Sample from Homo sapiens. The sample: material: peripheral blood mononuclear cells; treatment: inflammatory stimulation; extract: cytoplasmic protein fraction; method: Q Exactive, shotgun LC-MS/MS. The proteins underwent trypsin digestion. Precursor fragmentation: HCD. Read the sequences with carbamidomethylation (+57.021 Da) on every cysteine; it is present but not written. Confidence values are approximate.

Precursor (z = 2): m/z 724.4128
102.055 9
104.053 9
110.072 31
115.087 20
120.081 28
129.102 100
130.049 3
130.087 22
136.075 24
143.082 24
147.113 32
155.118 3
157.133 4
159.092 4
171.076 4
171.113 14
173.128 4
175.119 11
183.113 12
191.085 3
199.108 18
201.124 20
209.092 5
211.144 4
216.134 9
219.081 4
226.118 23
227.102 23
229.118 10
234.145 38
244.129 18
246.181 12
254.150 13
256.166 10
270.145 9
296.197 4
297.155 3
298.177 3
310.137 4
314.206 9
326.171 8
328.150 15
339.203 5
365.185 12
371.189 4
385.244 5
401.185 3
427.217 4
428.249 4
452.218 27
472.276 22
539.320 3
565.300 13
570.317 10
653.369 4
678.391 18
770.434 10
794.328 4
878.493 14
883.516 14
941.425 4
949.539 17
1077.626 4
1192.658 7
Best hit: AALDKATVLLSMSK
Confidence: 0.99
Could also be: -
Mods: none | Formula: C63H114N16O20S | Theoretical neutral mass: 1446.8116 Da | Precursor error: -0.4 ppm | Share of listed intensity explained: 53% | Precursor neutral mass: 1446.811 Da
Assigned peaks:
147.113 y1
234.145 y2
365.185 y3
452.218 y4
565.300 y5
678.391 y6
878.493 y8
949.539 y9
1077.626 y10
539.320 y10++
1192.658 y11
653.369 y12++
143.082 b2
256.166 b3
371.189 b4
570.317 b6
770.434 b8
883.516 b9
129.102 y1-H2O
130.087 y1-NH3
216.134 y2-H2O
115.087 a2
296.197 internal-TVL-H2O
314.206 internal-TVL
385.244 internal-ATVL
428.249 internal-ALDK
104.053 M immonium